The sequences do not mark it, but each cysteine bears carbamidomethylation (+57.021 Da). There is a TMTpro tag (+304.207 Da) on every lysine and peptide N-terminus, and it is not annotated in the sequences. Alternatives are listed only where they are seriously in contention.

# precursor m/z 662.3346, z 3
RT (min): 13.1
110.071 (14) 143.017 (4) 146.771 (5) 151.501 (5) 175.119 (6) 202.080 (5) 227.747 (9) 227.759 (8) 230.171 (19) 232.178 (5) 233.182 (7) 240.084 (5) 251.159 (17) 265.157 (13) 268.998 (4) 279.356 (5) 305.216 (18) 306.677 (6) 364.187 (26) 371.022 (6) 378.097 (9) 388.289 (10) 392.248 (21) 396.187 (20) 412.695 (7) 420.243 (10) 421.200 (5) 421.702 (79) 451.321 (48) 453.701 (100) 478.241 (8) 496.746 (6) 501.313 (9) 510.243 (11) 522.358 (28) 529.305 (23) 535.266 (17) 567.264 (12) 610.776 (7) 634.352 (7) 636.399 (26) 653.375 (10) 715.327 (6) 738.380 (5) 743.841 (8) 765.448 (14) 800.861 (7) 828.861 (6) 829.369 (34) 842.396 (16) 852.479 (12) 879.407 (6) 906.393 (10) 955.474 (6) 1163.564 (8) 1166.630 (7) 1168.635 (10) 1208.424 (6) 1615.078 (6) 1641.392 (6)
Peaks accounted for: 110.071 imm H | 202.080 internal NS | 265.157 b2++ | 305.216 intact tag | 378.097 internal M[Oxidation]DD | 392.248 b1+ | 396.187 b4++ | 451.321 y1+ | 453.701 b5++ | 501.313 a2+ | 510.243 b6++ | 522.358 y2+ | 529.305 b2+ | 567.264 b7++ | 610.776 b8++ | 636.399 y3+ | 765.448 y4+ | 842.396 b5-CH4SO+ | 852.479 y5+ | 906.393 b5+
Best candidate: SHM[Oxidation]DDLNSENAK
Posterior probability: 0.99
Alternative assignments: none in contention
PTMs: oxidation on M3
Monoisotopic mass: 1983.9817 Da
Mass error: +0.1 ppm
Protein match: Golgin subfamily B member 1 (GOLGB1, Q14789)
Residues: 2517-2528
Protein's organism: Homo sapiens
Residues whose order the peaks leave open: M3-D4

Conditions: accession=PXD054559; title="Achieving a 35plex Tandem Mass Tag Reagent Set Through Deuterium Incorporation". The sample derives from Homo sapiens. The sample: material: cells. The peptides result from digestion with trypsin. Fragmentation = HCD.